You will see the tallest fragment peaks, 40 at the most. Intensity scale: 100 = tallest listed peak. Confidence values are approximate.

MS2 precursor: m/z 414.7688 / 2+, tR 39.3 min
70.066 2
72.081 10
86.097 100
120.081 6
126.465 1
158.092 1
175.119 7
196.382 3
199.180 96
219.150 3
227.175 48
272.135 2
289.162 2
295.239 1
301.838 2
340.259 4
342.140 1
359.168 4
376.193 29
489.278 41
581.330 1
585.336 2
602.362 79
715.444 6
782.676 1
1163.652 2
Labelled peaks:
86.097 → immonium L/I
158.092 → y1-NH3+
175.119 → y1+
199.180 → a2+
227.175 → b2+
272.135 → y2-NH3+
289.162 → y2+
340.259 → b3+
359.168 → y3-NH3+
376.193 → y3+
489.278 → y4+
585.336 → y5-NH3+
602.362 → y5+
715.444 → y6+
Peptide: LLLISNR
Probability correct: 99%
Elemental formula: C37H69N11O10 | Theoretical neutral mass: 827.5229 Da | Precursor mass error: +0.2 ppm | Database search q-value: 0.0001 | Neutral mass: 827.523 Da

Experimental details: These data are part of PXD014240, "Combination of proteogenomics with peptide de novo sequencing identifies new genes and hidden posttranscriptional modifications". Source species: Sordaria macrospora. The sample: strain: R19027 (wild type); genotype: wild type; genome: PRJNA391581; material: mycelium; time: 7 days; medium: BMM liquid medium; method: trypsin digestion, pH 8. The proteins had been digested by trypsin.